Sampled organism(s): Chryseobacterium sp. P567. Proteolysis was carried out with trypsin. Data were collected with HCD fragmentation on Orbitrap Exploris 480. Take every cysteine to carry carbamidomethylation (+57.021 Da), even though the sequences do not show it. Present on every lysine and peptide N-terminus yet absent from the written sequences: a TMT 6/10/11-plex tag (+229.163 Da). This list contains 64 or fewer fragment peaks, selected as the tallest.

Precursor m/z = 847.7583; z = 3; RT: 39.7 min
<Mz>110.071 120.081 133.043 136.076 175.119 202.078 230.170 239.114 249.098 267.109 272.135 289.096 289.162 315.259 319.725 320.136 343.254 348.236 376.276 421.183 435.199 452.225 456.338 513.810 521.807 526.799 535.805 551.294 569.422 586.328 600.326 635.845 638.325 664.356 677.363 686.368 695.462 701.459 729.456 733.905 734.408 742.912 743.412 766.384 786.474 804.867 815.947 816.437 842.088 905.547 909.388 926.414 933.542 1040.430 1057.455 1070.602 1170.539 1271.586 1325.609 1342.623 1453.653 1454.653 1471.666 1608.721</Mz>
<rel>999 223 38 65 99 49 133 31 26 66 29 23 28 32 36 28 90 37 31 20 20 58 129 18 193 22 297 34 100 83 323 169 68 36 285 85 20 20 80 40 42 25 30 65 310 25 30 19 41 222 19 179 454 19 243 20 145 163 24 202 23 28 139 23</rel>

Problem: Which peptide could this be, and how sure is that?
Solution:
1. LILCGFHEATLMCQSVYNR (0.99)

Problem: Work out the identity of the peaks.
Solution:
* 110.07 = immonium H
* 120.08 = immonium F
* 133.04 = immonium C(cam)
* 136.08 = immonium Y
* 175.12 = y1
* 230.17 = cleaved tag
* 239.11 = internal HE-CO
* 249.10 = internal HE-H2O
* 267.11 = internal HE
* 272.14 = y2-NH3
* 289.10 = internal CQ
* 289.16 = y2
* 315.26 = a1
* 343.25 = b1
* 435.20 = y3-NH3
* 452.23 = y3
* 456.34 = b2
* 526.80 = b7-H2O 2+
* 535.81 = b7 2+
* 551.29 = y4
* 569.42 = b3
* 600.33 = b8 2+
* 635.85 = b9 2+
* 638.33 = y5
* 677.36 = b10-H2O 2+
* 686.37 = b10 2+
* 701.46 = a4
* 729.46 = b4
* 733.91 = b11-H2O 2+
* 734.41 = b11-H2O 2+ isotope
* 742.91 = b11 2+
* 743.41 = b11 2+ isotope
* 766.38 = y6
* 786.47 = b5
* 804.87 = y13 2+
* 842.09 = prec-NH3 3+
* 905.55 = a6
* 909.39 = y7-NH3
* 926.41 = y7
* 933.54 = b6
* 1040.43 = y8-NH3
* 1057.46 = y8
* 1070.60 = b7
* 1170.54 = y9
* 1271.59 = y10
* 1325.61 = y11-NH3
* 1342.62 = y11
* 1453.65 = y12-H2O
* 1454.65 = y12-NH3
* 1471.67 = y12
* 1608.72 = y13

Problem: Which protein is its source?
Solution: Ferredoxin--NADP reductase (EG352_20105, A0A5R9PRS5, Chryseobacterium indologenes), residues 297 to 315 (not unique: other genes encoding it, 5).

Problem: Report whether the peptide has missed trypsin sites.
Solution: Zero.

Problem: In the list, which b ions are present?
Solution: b1, b2, b3, b4, b5, b6, b7, b8, b9, b10 and b11.